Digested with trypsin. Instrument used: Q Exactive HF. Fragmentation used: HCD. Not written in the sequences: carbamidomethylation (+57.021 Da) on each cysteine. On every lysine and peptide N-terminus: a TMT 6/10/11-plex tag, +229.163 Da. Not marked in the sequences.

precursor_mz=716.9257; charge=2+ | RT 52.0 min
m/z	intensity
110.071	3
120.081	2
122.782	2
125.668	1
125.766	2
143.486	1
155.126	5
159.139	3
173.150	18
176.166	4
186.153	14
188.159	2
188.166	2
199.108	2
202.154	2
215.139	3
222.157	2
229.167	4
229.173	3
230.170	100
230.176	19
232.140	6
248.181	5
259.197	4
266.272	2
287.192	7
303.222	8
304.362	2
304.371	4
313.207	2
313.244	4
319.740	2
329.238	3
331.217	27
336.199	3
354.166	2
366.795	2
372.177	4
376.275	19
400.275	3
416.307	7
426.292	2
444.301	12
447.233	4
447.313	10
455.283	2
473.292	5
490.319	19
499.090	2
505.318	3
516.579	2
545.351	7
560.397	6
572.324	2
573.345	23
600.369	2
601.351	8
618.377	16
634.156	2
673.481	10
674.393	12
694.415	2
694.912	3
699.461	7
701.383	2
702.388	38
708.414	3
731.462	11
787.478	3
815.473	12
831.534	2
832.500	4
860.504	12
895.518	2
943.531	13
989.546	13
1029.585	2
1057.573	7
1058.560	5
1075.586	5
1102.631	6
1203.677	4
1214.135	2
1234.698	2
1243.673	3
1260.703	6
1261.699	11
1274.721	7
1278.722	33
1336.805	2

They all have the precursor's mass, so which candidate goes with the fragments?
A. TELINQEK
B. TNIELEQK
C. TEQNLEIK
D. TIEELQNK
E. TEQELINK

Option D. Totals of matched b and y ions: 7 for A, 4 for B, 4 for C, 14 for D and 6 for E.

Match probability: 99%
Fragment assignments: y1 (376.275), y2 (490.319), y3 (618.377), y4 (731.462), y5 (860.504), y6 (989.546), y7 (1102.631), b1 (331.217), b2 (444.301), b3 (573.345), b4 (702.388), b5 (815.473), b6 (943.531), b7 (1057.573), y2-NH3 (473.292), y3-H2O (600.369), y3-NH3 (601.351), b2-H2O (426.292), a1 (303.222), a2 (416.307), a3 (545.351), a4 (674.393), a5 (787.478), a7 (1029.585), p-NH3^2 (708.414), int(IEE-H2O) (354.166), int(IEE) (372.177), intact tag (230.170)